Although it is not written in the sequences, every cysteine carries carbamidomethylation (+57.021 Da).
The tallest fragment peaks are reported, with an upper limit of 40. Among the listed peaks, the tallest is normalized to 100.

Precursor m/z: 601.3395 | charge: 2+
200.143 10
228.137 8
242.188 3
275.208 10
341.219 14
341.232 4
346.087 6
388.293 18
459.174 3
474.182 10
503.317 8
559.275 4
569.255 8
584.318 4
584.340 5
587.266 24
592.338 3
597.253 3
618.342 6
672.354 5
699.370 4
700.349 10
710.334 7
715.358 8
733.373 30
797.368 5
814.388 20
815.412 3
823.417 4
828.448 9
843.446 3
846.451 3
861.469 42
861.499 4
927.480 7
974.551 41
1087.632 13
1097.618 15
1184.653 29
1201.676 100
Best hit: NLLKDDDIKK, 99%
Modified residues: none
Elemental formula: C52H92N14O18
Precursor mass error: -5.8 ppm
Cleavages seen: 8 of 9
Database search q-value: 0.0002
Observed mass: 1200.664 Da
Fragment matches:
  200.143 a2
  228.137 b2
  242.188 int. LK
  275.208 y2
  341.219 b3
  346.087 int. DDD
  388.293 y3
  459.174 int. DDDI
  474.182 int. KDDD
  503.317 y4
  584.340 b5
  592.338 precursor-H2O²⁺
  618.342 y5
  699.370 b6
  715.358 y6-H2O
  733.373 y6
  797.368 b7-NH3
  814.388 b7
  843.446 y7-H2O
  861.469 y7
  927.480 b8
  974.551 y8
  1087.632 y9
  1201.676 precursor

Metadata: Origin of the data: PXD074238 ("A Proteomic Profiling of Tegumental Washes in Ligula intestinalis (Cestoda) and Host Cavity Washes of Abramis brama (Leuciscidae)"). Experimental condition: extract: PBS wash with protease inhibitors. Proteolysis was carried out with trypsin. Spectra were acquired on timsTOF Pro.